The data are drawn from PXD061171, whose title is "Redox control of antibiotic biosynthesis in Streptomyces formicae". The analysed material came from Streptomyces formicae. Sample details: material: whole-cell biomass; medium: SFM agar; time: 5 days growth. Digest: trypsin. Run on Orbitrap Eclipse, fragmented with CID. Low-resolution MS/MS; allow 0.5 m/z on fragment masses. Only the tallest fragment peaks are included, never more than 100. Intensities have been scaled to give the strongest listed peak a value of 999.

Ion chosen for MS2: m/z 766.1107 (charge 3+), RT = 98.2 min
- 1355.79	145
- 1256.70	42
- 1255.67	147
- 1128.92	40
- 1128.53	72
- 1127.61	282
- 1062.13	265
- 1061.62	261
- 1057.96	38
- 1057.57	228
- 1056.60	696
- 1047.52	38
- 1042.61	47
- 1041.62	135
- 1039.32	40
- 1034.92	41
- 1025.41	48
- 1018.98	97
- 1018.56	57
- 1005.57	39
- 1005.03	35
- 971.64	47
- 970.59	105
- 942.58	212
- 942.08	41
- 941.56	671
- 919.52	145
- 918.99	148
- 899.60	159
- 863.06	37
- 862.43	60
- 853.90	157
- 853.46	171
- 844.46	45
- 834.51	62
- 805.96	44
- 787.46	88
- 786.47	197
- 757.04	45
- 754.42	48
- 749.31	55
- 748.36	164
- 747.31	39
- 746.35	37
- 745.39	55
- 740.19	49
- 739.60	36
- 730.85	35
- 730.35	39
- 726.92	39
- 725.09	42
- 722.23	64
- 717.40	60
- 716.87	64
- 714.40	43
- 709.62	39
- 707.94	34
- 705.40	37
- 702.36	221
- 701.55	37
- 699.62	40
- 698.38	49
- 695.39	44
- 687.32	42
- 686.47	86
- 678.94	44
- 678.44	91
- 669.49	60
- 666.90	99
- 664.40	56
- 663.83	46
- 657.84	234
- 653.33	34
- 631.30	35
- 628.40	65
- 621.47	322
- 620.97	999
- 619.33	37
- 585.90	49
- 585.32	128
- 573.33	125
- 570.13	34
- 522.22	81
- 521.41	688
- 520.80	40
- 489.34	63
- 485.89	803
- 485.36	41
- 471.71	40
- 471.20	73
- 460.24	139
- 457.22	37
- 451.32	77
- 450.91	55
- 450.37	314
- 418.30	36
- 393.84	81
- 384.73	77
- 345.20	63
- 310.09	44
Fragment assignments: y3 = 345.20, b5^2 = 393.84, b1 = 418.30, b6^2 = 450.37, y4 = 460.24, b7^2 = 485.89, b2 = 489.34, b8^2 = 521.41, y5 = 573.33, b10^2 = 620.97, y12^2 = 628.40, y13^2 = 663.83, b11^2 = 678.44, y6 = 686.47, b12^2 = 726.92, b5 = 786.47, y7 = 787.46, y8 = 844.46, b15-18^2 = 853.46, b6 = 899.60, b16^2 = 918.99, y9 = 941.56, b7 = 970.59, b7 M+1 = 971.64, b18^2 = 1005.03, b8 = 1041.62, b8 M+1 = 1042.61, y10 = 1056.60, y10 M+1 = 1057.57, b19^2 = 1061.62, y11 = 1127.61, y11 M+1 = 1128.53, y12 = 1255.67, y12 M+1 = 1256.70, b11 = 1355.79
Candidates, best first:
1. [TMTpro]-LAPTVLAAQADPGTLLDGLR [firm, 99%]
Modifications: a TMTpro tag on the N-terminus
Molecular formula: C96[13C]7H175N25[15N]2O31
Calculated monoisotopic mass: 2295.3123 Da
Mass error: -0.9 ppm
Bonds covered: 17 of 19
From protein: Putative DNA-binding protein (KY5_3644, A0A291QAL0)
Taxon: Streptomyces formicae
Measured neutral mass: 2295.310 Da